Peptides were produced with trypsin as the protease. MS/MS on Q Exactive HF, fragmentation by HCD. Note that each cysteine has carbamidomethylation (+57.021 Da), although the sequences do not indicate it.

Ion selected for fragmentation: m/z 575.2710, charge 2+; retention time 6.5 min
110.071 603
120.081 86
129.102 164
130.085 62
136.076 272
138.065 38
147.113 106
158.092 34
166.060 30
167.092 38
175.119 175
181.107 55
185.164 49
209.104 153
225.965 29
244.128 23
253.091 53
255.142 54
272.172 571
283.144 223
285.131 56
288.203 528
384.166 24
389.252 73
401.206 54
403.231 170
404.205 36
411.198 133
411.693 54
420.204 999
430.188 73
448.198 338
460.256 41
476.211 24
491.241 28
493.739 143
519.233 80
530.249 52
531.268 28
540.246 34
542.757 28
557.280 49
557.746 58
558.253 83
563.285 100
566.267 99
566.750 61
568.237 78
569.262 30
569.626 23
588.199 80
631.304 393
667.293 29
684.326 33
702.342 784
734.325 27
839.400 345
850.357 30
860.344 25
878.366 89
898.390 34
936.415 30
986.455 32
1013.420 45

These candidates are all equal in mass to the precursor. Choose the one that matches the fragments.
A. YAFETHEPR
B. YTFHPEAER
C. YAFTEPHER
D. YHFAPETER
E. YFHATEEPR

Answer: E (YFHATEEPR). Matched fragment ions of the b and y series: 5 for A, 3 for B, 3 for C, 7 for D and 10 for E.

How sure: high, 99%
Peaks accounted for: 175.12: y(1)+, 272.17: y(2)+, 631.30: y(5)+, 702.34: y(6)+, 839.40: y(7)+, 420.20: y(7)++, 493.74: y(8)++, 448.20: b(3)+, 519.23: b(4)+, 878.37: b(7)+, 158.09: y(1)-NH3+, 255.14: y(2)-NH3+, 684.33: y(6)-H2O+, 411.20: y(7)-H2O++, 411.69: y(7)-NH3++, 430.19: b(3)-H2O+, 283.14: a(2)+, 491.24: a(4)+, 566.27: precursor-H2O++, 181.11: int HA-CO, 209.10: int HA, 110.07: imm H, 120.08: imm F, 136.08: imm Y